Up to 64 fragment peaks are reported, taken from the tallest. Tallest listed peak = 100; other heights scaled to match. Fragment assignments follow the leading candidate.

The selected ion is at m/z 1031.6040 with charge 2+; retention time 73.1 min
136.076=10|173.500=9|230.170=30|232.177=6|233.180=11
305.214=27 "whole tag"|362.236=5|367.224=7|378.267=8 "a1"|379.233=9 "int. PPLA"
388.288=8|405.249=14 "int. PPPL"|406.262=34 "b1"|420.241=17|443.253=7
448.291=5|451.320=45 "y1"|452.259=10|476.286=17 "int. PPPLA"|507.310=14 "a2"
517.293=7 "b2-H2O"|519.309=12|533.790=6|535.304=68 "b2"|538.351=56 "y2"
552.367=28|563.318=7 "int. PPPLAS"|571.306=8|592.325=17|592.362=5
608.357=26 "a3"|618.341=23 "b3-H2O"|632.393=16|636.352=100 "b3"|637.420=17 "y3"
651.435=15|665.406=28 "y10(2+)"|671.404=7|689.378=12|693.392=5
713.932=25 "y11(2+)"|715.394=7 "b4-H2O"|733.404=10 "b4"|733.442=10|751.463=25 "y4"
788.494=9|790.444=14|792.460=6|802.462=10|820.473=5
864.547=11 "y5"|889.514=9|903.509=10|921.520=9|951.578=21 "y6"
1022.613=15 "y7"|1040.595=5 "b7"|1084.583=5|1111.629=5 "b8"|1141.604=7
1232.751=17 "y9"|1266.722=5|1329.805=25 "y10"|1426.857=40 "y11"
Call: [+304.2071]-TETPPPLASLNVSK[+304.2071]
Chance of being right: 99%
PTMs: a TMTpro tag on the N-terminus and a TMTpro tag on K14 | Calculated monoisotopic mass: 2061.1967 Da | Protein match: Protein LSM12 homolog (Lsm12, A6HJG9) | Location: 73-86 | Observed mass: 2061.193 Da | Order taken from the database: P6-L7
Probable second peptide in the scan: [+304.2071]-DVLTSTYGATAETLSTSTTTHVTK[+304.2071]/3 at m/z 1031.89, with b2 519.309, y2 552.367, b3 632.393, y3 651.435, b4 733.442, y4 788.494, b5 820.473, b6 921.520, b7 1084.583, b8 1141.604

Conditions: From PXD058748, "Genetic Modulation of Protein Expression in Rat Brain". Sample source (organism): Rattus norvegicus. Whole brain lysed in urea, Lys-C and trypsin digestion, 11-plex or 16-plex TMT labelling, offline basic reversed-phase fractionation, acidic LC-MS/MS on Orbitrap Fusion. Sample details: material: whole brain. For digestion, trypsin was used. MS2 spectra: HCD, acquired on Orbitrap Fusion.